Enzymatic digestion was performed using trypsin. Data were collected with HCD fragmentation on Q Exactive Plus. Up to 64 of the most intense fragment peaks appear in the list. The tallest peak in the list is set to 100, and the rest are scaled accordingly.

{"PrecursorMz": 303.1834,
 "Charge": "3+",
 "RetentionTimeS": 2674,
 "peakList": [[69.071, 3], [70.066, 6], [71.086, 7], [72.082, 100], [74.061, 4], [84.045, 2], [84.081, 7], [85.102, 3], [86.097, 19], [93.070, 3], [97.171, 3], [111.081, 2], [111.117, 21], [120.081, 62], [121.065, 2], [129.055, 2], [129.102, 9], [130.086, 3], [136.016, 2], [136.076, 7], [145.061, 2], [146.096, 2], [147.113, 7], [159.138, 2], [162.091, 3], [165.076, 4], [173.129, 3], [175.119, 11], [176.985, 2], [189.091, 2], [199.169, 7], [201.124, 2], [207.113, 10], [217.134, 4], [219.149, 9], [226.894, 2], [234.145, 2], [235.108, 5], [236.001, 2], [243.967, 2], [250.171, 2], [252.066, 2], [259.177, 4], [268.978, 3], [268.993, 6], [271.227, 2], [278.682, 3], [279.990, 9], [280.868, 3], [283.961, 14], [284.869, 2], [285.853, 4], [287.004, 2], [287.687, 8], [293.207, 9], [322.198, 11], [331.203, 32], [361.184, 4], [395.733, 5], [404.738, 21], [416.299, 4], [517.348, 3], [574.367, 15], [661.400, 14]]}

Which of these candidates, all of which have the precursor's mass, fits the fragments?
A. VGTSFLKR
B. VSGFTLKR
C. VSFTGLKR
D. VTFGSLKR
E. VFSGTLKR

The answer is VFSGTLKR, option E.

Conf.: confident
Peak identities: 175.12 is y1 | 416.30 is y3 | 517.35 is y4 | 259.18 is y4++ | 574.37 is y5 | 287.69 is y5++ | 661.40 is y6 | 331.20 is y6++ | 404.74 is y7++ | 250.17 is y4-H2O++ | 278.68 is y5-H2O++ | 322.20 is y6-H2O++ | 395.73 is y7-H2O++ | 219.15 is a2 | 145.06 is int. SG | 207.11 is int. FS-CO | 235.11 is int. FS | 72.08 is immonium V | 74.06 is immonium T | 84.08 is immonium K-NH3 | 86.10 is immonium L/I | 120.08 is immonium F